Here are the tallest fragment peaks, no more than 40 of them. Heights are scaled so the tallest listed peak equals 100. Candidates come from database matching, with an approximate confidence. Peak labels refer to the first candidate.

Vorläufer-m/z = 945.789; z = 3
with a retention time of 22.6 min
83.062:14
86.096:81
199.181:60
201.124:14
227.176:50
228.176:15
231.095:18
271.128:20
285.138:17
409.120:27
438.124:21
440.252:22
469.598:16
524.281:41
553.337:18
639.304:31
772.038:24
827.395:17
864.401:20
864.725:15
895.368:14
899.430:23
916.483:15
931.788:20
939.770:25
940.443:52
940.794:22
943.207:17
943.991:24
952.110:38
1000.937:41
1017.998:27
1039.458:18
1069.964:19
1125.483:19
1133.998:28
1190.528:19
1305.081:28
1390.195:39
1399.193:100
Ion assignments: 524.281 -> y4; 639.304 -> y5; 1000.937 -> y16^2+; 1305.081 -> y21^2+; 227.176 -> b2; 199.181 -> a2; 939.770 -> precursor-H2O^3+; 86.096 -> L/I immonium
Interpretation: IIETLQHIVLNNQQDFHDDVSYR with a potassium ion in place of a proton (+37.956 Da); the site is not settled
Est. probability: 0.40
Runners-up: none
Precursor neutral mass: 2834.345 Da

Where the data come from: Protease used: trypsin. The method of fragmentation was CID.